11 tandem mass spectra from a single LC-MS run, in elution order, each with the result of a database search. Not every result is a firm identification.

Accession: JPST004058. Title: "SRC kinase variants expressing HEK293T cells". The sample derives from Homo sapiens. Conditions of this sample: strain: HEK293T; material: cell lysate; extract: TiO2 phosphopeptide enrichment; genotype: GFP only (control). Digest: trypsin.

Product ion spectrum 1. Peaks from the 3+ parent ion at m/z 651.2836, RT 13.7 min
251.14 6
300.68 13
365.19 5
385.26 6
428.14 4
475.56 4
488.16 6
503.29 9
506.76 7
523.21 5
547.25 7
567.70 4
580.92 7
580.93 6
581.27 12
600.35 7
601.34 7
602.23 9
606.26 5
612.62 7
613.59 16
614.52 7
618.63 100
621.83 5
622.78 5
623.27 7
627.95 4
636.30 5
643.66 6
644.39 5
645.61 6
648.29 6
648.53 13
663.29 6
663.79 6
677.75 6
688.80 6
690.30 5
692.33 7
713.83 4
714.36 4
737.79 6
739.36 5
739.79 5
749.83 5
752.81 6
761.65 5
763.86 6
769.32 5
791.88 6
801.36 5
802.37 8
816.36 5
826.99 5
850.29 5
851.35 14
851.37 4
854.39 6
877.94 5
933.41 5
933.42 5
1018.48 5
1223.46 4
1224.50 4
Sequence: IHVQSSSDS(ph)SDEPAEKR (30%); else IHVQSSSDSS(ph)DEPAEKR (25%); else IHVQS(ph)SSDSSDEPAEKR (15%); else IHVQSSS(ph)DSSDEPAEKR (10%)
Localization is not certain.
Labelled peaks (first sequence):
251.14 6 ?
300.68 13 y5++
365.19 5 y6++
385.26 6 ?
428.14 4 ?
475.56 4 ?
488.16 6 ?
503.29 9 y4
506.76 7 ?
523.21 5 ?
547.25 7 ?
567.70 4 ?
580.92 7 ?
580.93 6 ?
581.27 12 ?
600.35 7 y5
601.34 7 ?
602.23 9 ?
606.26 5 ?
612.62 7 ?
613.59 16 y16+++
614.52 7 ?
618.63 100 parent-H3PO4+++
621.83 5 ?
622.78 5 ?
623.27 7 ?
627.95 4 ?
636.30 5 ?
643.66 6 ?
644.39 5 ?
645.61 6 parent-NH3+++
648.29 6 ?
648.53 13 ?
663.29 6 ?
663.79 6 ?
677.75 6 ?
688.80 6 y13-H3PO4++
690.30 5 ?
692.33 7 ?
713.83 4 ?
714.36 4 ?
737.79 6 y13++
739.36 5 b7
739.79 5 ?
749.83 5 ?
752.81 6 ?
761.65 5 ?
763.86 6 ?
769.32 5 ?
791.88 6 ?
801.36 5 ?
802.37 8 y15-H3PO4++
816.36 5 ?
826.99 5 ?
850.29 5 ?
851.35 14 y15++
851.37 4 ?
854.39 6 b8
877.94 5 ?
933.41 5 ?
933.42 5 ?
1018.48 5 ?
1223.46 4 b11
1224.50 4 ?

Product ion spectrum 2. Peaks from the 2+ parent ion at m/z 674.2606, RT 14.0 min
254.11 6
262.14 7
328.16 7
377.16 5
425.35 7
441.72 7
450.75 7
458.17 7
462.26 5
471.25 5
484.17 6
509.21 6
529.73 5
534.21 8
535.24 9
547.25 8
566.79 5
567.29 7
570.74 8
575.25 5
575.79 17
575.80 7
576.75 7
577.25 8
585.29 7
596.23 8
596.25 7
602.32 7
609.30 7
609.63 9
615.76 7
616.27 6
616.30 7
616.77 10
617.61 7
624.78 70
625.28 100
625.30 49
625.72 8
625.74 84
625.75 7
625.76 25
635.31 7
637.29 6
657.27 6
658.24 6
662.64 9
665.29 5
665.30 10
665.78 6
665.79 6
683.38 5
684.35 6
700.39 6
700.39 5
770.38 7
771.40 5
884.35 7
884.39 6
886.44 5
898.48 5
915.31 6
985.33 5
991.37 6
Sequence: SS(ph)PIC(cam)STTGDDK (50%); else S(ph)SPIC(cam)STTGDDK (25%); else SSPIC(cam)S(ph)TTGDDK (10%)
Localization is not certain.
Labelled peaks (first sequence):
254.11 6 b3-H3PO4
262.14 7 y2
328.16 7 ?
377.16 5 y3
425.35 7 ?
441.72 7 ?
450.75 7 ?
458.17 7 ?
462.26 5 ?
471.25 5 ?
484.17 6 ?
509.21 6 ?
529.73 5 ?
534.21 8 ?
535.24 9 y5
547.25 8 y10++
566.79 5 ?
567.29 7 ?
570.74 8 ?
575.25 5 ?
575.79 17 ?
575.80 7 ?
576.75 7 ?
577.25 8 ?
585.29 7 ?
596.23 8 ?
596.25 7 ?
602.32 7 ?
609.30 7 ?
609.63 9 ?
615.76 7 ?
616.27 6 ?
616.30 7 ?
616.77 10 ?
617.61 7 ?
624.78 70 ?
625.28 100 parent-H3PO4++
625.30 49 ?
625.72 8 ?
625.74 84 ?
625.75 7 ?
625.76 25 ?
635.31 7 ?
637.29 6 ?
657.27 6 ?
658.24 6 ?
662.64 9 ?
665.29 5 ?
665.30 10 ?
665.78 6 ?
665.79 6 ?
683.38 5 ?
684.35 6 ?
700.39 6 ?
700.39 5 ?
770.38 7 ?
771.40 5 ?
884.35 7 ?
884.39 6 ?
886.44 5 ?
898.48 5 ?
915.31 6 ?
985.33 5 ?
991.37 6 ?

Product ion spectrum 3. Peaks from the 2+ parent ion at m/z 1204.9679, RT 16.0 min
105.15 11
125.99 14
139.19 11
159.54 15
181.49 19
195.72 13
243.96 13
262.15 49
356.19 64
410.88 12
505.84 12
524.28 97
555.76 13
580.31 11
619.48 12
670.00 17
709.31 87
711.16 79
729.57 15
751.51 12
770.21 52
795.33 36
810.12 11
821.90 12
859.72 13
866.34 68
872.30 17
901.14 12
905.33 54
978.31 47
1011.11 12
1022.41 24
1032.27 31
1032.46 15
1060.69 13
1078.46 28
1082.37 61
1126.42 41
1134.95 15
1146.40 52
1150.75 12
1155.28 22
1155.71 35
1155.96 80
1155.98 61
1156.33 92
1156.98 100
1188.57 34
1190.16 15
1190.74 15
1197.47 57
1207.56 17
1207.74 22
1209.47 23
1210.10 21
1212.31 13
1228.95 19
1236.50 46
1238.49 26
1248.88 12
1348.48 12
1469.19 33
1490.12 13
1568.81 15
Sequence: T(ph)QEISRPNS(ph)PSEGEGESSDSR (50%); else TQEIS(ph)RPNS(ph)PSEGEGESSDSR (5%)
Localization is not certain.
Labelled peaks (first sequence):
105.15 11 ?
125.99 14 ?
139.19 11 ?
159.54 15 ?
181.49 19 ?
195.72 13 ?
243.96 13 ?
262.15 49 y2
356.19 64 ?
410.88 12 ?
505.84 12 ?
524.28 97 ?
555.76 13 ?
580.31 11 ?
619.48 12 ?
670.00 17 ?
709.31 87 ?
711.16 79 ?
729.57 15 ?
751.51 12 ?
770.21 52 ?
795.33 36 b6
810.12 11 ?
821.90 12 ?
859.72 13 ?
866.34 68 y8
872.30 17 ?
901.14 12 ?
905.33 54 ?
978.31 47 ?
1011.11 12 ?
1022.41 24 ?
1032.27 31 ?
1032.46 15 ?
1060.69 13 ?
1078.46 28 ?
1082.37 61 ?
1126.42 41 ?
1134.95 15 ?
1146.40 52 ?
1150.75 12 ?
1155.28 22 ?
1155.71 35 ?
1155.96 80 ?
1155.98 61 parent-H3PO4++
1156.33 92 ?
1156.98 100 ?
1188.57 34 ?
1190.16 15 ?
1190.74 15 ?
1197.47 57 ?
1207.56 17 ?
1207.74 22 ?
1209.47 23 ?
1210.10 21 ?
1212.31 13 ?
1228.95 19 ?
1236.50 46 y12
1238.49 26 ?
1248.88 12 ?
1348.48 12 ?
1469.19 33 ?
1490.12 13 ?
1568.81 15 ?

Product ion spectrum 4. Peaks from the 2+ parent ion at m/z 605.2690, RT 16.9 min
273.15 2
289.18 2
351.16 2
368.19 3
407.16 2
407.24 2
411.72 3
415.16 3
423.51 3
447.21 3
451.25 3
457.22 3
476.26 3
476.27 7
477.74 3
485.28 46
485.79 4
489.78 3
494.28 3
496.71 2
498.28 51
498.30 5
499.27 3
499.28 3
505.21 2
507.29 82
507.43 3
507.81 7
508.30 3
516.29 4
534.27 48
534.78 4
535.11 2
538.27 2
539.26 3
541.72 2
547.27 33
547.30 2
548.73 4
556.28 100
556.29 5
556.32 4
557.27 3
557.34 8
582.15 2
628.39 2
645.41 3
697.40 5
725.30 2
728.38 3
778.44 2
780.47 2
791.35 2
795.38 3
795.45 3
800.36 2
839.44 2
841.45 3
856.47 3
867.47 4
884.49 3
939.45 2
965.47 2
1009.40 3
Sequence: LSSLRAS(ph)TS(ph)K (75%); else LSSLRAS(ph)T(ph)SK (15%); else LSS(ph)LRASTS(ph)K (5%)
Localization is not certain.
Labelled peaks (first sequence):
273.15 2 ?
289.18 2 ?
351.16 2 ?
368.19 3 ?
407.16 2 ?
407.24 2 ?
411.72 3 ?
415.16 3 y3
423.51 3 ?
447.21 3 ?
451.25 3 ?
457.22 3 ?
476.26 3 ?
476.27 7 ?
477.74 3 ?
485.28 46 ?
485.79 4 ?
489.78 3 ?
494.28 3 ?
496.71 2 ?
498.28 51 ?
498.30 5 ?
499.27 3 ?
499.28 3 ?
505.21 2 y8++
507.29 82 ?
507.43 3 ?
507.81 7 ?
508.30 3 ?
516.29 4 ?
534.27 48 ?
534.78 4 ?
535.11 2 ?
538.27 2 ?
539.26 3 ?
541.72 2 ?
547.27 33 ?
547.30 2 ?
548.73 4 y9++
556.28 100 parent-H3PO4++
556.29 5 ?
556.32 4 ?
557.27 3 ?
557.34 8 b5
582.15 2 y4
628.39 2 ?
645.41 3 ?
697.40 5 b7-H3PO4
725.30 2 ?
728.38 3 ?
778.44 2 ?
780.47 2 ?
791.35 2 ?
795.38 3 b7
795.45 3 ?
800.36 2 ?
839.44 2 ?
841.45 3 ?
856.47 3 ?
867.47 4 ?
884.49 3 ?
939.45 2 ?
965.47 2 ?
1009.40 3 y8

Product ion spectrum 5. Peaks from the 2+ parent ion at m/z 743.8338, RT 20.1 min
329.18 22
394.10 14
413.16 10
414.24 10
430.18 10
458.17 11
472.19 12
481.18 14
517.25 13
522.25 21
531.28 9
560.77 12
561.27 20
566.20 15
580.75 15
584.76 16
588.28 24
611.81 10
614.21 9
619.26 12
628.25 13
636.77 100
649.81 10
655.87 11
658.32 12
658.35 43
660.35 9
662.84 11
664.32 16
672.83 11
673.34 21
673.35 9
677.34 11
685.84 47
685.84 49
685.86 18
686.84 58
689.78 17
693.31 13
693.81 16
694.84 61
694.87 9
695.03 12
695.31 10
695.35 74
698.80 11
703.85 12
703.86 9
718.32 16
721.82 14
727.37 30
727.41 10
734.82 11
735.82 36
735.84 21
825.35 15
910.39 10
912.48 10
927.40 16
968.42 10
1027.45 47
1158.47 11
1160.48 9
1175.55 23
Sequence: TLNMTTS(ph)PEEKR (99%)
Labelled peaks:
329.18 22 b3
394.10 14 int. S(ph)PE
413.16 10 ?
414.24 10 y3-H2O
430.18 10 ?
458.17 11 ?
472.19 12 ?
481.18 14 ?
517.25 13 ?
522.25 21 ?
531.28 9 ?
560.77 12 ?
561.27 20 b5
566.20 15 ?
580.75 15 ?
584.76 16 ?
588.28 24 ?
611.81 10 ?
614.21 9 ?
619.26 12 ?
628.25 13 y10-NH3++
636.77 100 y10++
649.81 10 ?
655.87 11 ?
658.32 12 ?
658.35 43 y5
660.35 9 ?
662.84 11 ?
664.32 16 ?
672.83 11 ?
673.34 21 ?
673.35 9 ?
677.34 11 ?
685.84 47 ?
685.84 49 ?
685.86 18 ?
686.84 58 ?
689.78 17 ?
693.31 13 y11++
693.81 16 y11++ isotope
694.84 61 parent-H3PO4++
694.87 9 ?
695.03 12 ?
695.31 10 ?
695.35 74 ?
698.80 11 ?
703.85 12 ?
703.86 9 ?
718.32 16 ?
721.82 14 ?
727.37 30 y6-H3PO4
727.41 10 ?
734.82 11 parent-H2O++
735.82 36 ?
735.84 21 ?
825.35 15 y6
910.39 10 ?
912.48 10 ?
927.40 16 ?
968.42 10 ?
1027.45 47 y8
1158.47 11 y9
1160.48 9 ?
1175.55 23 ?

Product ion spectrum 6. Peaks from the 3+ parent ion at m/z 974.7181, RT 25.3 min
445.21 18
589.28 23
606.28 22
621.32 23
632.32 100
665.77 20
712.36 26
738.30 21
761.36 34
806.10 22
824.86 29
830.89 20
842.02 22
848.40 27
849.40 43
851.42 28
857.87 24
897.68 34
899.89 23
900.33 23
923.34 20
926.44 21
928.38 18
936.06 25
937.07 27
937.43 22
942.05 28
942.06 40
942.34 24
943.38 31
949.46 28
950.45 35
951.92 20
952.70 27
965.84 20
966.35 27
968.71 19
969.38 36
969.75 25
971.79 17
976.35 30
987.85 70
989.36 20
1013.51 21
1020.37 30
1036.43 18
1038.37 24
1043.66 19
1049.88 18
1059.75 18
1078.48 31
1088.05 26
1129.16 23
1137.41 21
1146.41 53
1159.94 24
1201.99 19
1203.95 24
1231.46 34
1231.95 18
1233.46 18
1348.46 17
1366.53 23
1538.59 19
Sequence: unknown

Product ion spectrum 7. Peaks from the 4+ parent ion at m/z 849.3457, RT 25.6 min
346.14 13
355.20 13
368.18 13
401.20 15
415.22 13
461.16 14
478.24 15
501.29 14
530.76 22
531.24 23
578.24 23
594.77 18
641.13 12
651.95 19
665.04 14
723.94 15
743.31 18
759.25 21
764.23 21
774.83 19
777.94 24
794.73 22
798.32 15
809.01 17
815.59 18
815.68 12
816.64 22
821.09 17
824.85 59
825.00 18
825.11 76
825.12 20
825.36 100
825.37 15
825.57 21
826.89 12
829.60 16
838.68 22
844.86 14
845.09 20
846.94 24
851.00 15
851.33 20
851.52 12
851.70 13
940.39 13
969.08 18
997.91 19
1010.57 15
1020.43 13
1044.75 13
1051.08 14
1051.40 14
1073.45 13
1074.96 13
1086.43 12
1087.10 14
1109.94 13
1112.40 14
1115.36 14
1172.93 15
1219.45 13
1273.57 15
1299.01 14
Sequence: HEEQQRELEEEEENSDEDELDS(ph)HTMVK (30%); else HEEQQRELEEEEENS(ph)DEDELDSHTMVK (20%); else HEEQQRELEEEEENSDEDELDSHT(ph)MVK (10%)
Localization is not certain.
Labelled peaks (first sequence):
346.14 13 ?
355.20 13 ?
368.18 13 ?
401.20 15 ?
415.22 13 ?
461.16 14 ?
478.24 15 ?
501.29 14 ?
530.76 22 ?
531.24 23 ?
578.24 23 ?
594.77 18 ?
641.13 12 ?
651.95 19 ?
665.04 14 ?
723.94 15 ?
743.31 18 ?
759.25 21 ?
764.23 21 ?
774.83 19 b12-H2O++
777.94 24 ?
794.73 22 ?
798.32 15 ?
809.01 17 ?
815.59 18 ?
815.68 12 ?
816.64 22 ?
821.09 17 ?
824.85 59 parent-H3PO4++++
825.00 18 ?
825.11 76 parent-H3PO4++++ isotope
825.12 20 ?
825.36 100 parent-H3PO4++++ 2nd isotope
825.37 15 ?
825.57 21 ?
826.89 12 ?
829.60 16 ?
838.68 22 ?
844.86 14 ?
845.09 20 parent-NH3++++
846.94 24 ?
851.00 15 ?
851.33 20 ?
851.52 12 ?
851.70 13 ?
940.39 13 b15-NH3++
969.08 18 ?
997.91 19 b16-NH3++
1010.57 15 ?
1020.43 13 ?
1044.75 13 ?
1051.08 14 ?
1051.40 14 ?
1073.45 13 ?
1074.96 13 ?
1086.43 12 y26+++
1087.10 14 ?
1109.94 13 ?
1112.40 14 ?
1115.36 14 ?
1172.93 15 y19++
1219.45 13 ?
1273.57 15 ?
1299.01 14 ?

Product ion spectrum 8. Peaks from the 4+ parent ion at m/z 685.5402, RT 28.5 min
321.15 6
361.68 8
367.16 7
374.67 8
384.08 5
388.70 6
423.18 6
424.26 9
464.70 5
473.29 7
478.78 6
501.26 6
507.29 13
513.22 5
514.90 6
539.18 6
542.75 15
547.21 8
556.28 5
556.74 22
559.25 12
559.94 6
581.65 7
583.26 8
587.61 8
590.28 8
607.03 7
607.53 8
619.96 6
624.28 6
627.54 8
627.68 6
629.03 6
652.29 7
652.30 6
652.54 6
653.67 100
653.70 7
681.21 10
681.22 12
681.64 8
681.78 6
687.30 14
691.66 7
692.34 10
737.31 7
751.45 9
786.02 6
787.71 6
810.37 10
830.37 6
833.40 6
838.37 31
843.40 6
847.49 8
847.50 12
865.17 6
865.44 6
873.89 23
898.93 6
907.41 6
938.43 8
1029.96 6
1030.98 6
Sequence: ESS(ph)PAEPSQAGAYDRLS(ph)PHHWEK (30%); else ESS(ph)PAEPSQAGAY(ph)DRLSPHHWEK (15%); else ES(ph)SPAEPSQAGAYDRLS(ph)PHHWEK (10%); else ES(ph)SPAEPSQAGAY(ph)DRLSPHHWEK (5%)
Localization is not certain.
Labelled peaks (first sequence):
321.15 6 ?
361.68 8 ?
367.16 7 ?
374.67 8 ?
384.08 5 b3
388.70 6 ?
423.18 6 ?
424.26 9 ?
464.70 5 ?
473.29 7 ?
478.78 6 ?
501.26 6 ?
507.29 13 ?
513.22 5 ?
514.90 6 ?
539.18 6 ?
542.75 15 ?
547.21 8 ?
556.28 5 ?
556.74 22 ?
559.25 12 y13+++
559.94 6 ?
581.65 7 ?
583.26 8 ?
587.61 8 ?
590.28 8 ?
607.03 7 ?
607.53 8 ?
619.96 6 ?
624.28 6 ?
627.54 8 ?
627.68 6 ?
629.03 6 ?
652.29 7 ?
652.30 6 ?
652.54 6 ?
653.67 100 ?
653.70 7 ?
681.21 10 b6
681.22 12 ?
681.64 8 ?
681.78 6 ?
687.30 14 ?
691.66 7 ?
692.34 10 ?
737.31 7 ?
751.45 9 ?
786.02 6 y20+++
787.71 6 ?
810.37 10 ?
830.37 6 ?
833.40 6 y6
838.37 31 y13++
843.40 6 ?
847.49 8 ?
847.50 12 ?
865.17 6 ?
865.44 6 ?
873.89 23 y14++
898.93 6 ?
907.41 6 ?
938.43 8 ?
1029.96 6 y17++
1030.98 6 ?

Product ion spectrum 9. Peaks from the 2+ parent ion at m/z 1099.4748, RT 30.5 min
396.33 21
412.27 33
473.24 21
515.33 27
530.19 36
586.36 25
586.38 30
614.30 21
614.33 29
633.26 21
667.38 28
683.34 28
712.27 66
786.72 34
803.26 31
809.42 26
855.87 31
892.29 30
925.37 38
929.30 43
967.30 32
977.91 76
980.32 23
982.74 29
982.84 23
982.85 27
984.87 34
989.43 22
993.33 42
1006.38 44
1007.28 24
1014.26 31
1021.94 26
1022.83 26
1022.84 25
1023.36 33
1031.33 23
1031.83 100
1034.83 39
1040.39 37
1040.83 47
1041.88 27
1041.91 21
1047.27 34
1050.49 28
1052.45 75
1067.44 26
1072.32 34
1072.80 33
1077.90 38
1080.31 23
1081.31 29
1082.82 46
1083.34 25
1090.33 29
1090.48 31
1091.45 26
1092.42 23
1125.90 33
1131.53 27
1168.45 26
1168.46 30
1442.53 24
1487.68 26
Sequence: GVSQTGT(ph)PVC(cam)EEDGDAGLGIR (80%); else GVSQT(ph)GTPVC(cam)EEDGDAGLGIR (5%)
Localization is not certain.
Labelled peaks (first sequence):
396.33 21 ?
412.27 33 ?
473.24 21 b5
515.33 27 y5
530.19 36 ?
586.36 25 y6
586.38 30 ?
614.30 21 ?
614.33 29 ?
633.26 21 ?
667.38 28 ?
683.34 28 ?
712.27 66 ?
786.72 34 ?
803.26 31 ?
809.42 26 b9-H3PO4
855.87 31 ?
892.29 30 ?
925.37 38 ?
929.30 43 ?
967.30 32 ?
977.91 76 y18++
980.32 23 ?
982.74 29 ?
982.84 23 ?
982.85 27 ?
984.87 34 ?
989.43 22 ?
993.33 42 ?
1006.38 44 ?
1007.28 24 ?
1014.26 31 ?
1021.94 26 ?
1022.83 26 ?
1022.84 25 ?
1023.36 33 ?
1031.33 23 ?
1031.83 100 ?
1034.83 39 ?
1040.39 37 ?
1040.83 47 ?
1041.88 27 ?
1041.91 21 ?
1047.27 34 ?
1050.49 28 parent-H3PO4++
1052.45 75 ?
1067.44 26 b10
1072.32 34 ?
1072.80 33 ?
1077.90 38 ?
1080.31 23 ?
1081.31 29 ?
1082.82 46 ?
1083.34 25 ?
1090.33 29 ?
1090.48 31 parent-H2O++
1091.45 26 ?
1092.42 23 ?
1125.90 33 ?
1131.53 27 y11
1168.45 26 ?
1168.46 30 ?
1442.53 24 ?
1487.68 26 y14

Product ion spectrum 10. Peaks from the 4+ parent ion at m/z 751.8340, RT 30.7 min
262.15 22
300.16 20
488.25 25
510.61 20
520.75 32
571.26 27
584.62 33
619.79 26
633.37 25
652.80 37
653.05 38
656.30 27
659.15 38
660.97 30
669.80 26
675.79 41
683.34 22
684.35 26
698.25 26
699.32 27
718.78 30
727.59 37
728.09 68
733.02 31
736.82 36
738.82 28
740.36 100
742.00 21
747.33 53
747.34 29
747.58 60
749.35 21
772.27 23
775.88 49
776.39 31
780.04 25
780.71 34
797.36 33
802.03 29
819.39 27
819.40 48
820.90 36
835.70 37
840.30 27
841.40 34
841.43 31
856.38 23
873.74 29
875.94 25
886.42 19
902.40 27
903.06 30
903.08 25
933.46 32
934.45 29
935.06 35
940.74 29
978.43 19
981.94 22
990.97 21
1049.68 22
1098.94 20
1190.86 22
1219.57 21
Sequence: ALDSNS(ph)LENDDLSAPGREPGHFNPESR (60%); else ALDS(ph)NSLENDDLSAPGREPGHFNPESR (35%)
Localization is not certain.
Labelled peaks (first sequence):
262.15 22 y2
300.16 20 b3
488.25 25 y4
510.61 20 ?
520.75 32 y9++
571.26 27 ?
584.62 33 ?
619.79 26 ?
633.37 25 ?
652.80 37 ?
653.05 38 ?
656.30 27 ?
659.15 38 ?
660.97 30 y18+++
669.80 26 ?
675.79 41 ?
683.34 22 b7-H3PO4
684.35 26 ?
698.25 26 ?
699.32 27 ?
718.78 30 ?
727.59 37 ?
728.09 68 ?
733.02 31 ?
736.82 36 ?
738.82 28 ?
740.36 100 y13++
742.00 21 y20+++
747.33 53 parent-H2O++++
747.34 29 ?
747.58 60 parent-NH3++++
749.35 21 y6
772.27 23 ?
775.88 49 y14++
776.39 31 ?
780.04 25 ?
780.71 34 ?
797.36 33 ?
802.03 29 ?
819.39 27 y15++
819.40 48 ?
820.90 36 ?
835.70 37 ?
840.30 27 ?
841.40 34 ?
841.43 31 ?
856.38 23 ?
873.74 29 ?
875.94 25 y16++
886.42 19 y7
902.40 27 y24+++
903.06 30 ?
903.08 25 ?
933.46 32 y17++
934.45 29 ?
935.06 35 ?
940.74 29 y25+++
978.43 19 y26+++
981.94 22 ?
990.97 21 y18++
1049.68 22 ?
1098.94 20 ?
1190.86 22 ?
1219.57 21 ?

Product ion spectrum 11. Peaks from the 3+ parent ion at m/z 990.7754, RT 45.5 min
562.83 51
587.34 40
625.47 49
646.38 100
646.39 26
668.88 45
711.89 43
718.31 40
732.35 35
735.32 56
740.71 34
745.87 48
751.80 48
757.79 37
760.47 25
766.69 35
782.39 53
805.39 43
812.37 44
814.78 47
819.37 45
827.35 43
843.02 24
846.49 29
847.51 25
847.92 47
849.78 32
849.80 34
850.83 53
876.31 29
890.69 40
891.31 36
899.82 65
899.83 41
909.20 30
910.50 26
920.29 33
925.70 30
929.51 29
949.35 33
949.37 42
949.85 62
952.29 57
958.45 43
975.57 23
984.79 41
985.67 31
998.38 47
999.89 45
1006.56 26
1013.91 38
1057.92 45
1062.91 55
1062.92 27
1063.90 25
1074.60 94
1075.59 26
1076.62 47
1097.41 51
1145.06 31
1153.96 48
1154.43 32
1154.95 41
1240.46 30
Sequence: T(ph)LFEDRDS(ph)DSQDEVVVESLPTTSIK (35%); else T(ph)LFEDRDSDS(ph)QDEVVVESLPTTSIK (25%); else TLFEDRDS(ph)DS(ph)QDEVVVESLPTTSIK (25%)
Localization is not certain.
Labelled peaks (first sequence):
562.83 51 ?
587.34 40 y11++
625.47 49 ?
646.38 100 y6
646.39 26 ?
668.88 45 ?
711.89 43 ?
718.31 40 ?
732.35 35 ?
735.32 56 ?
740.71 34 ?
745.87 48 ?
751.80 48 ?
757.79 37 ?
760.47 25 ?
766.69 35 ?
782.39 53 ?
805.39 43 ?
812.37 44 ?
814.78 47 ?
819.37 45 ?
827.35 43 ?
843.02 24 ?
846.49 29 y8
847.51 25 ?
847.92 47 ?
849.78 32 b13++
849.80 34 ?
850.83 53 ?
876.31 29 ?
890.69 40 ?
891.31 36 ?
899.82 65 ?
899.83 41 ?
909.20 30 ?
910.50 26 ?
920.29 33 ?
925.70 30 ?
929.51 29 ?
949.35 33 ?
949.37 42 ?
949.85 62 ?
952.29 57 ?
958.45 43 ?
975.57 23 ?
984.79 41 ?
985.67 31 ?
998.38 47 b16++
999.89 45 ?
1006.56 26 ?
1013.91 38 b17-H3PO4++
1057.92 45 ?
1062.91 55 b17++
1062.92 27 ?
1063.90 25 ?
1074.60 94 y10
1075.59 26 ?
1076.62 47 ?
1097.41 51 b18-H2O++
1145.06 31 ?
1153.96 48 b19-H2O++
1154.43 32 ?
1154.95 41 ?
1240.46 30 ?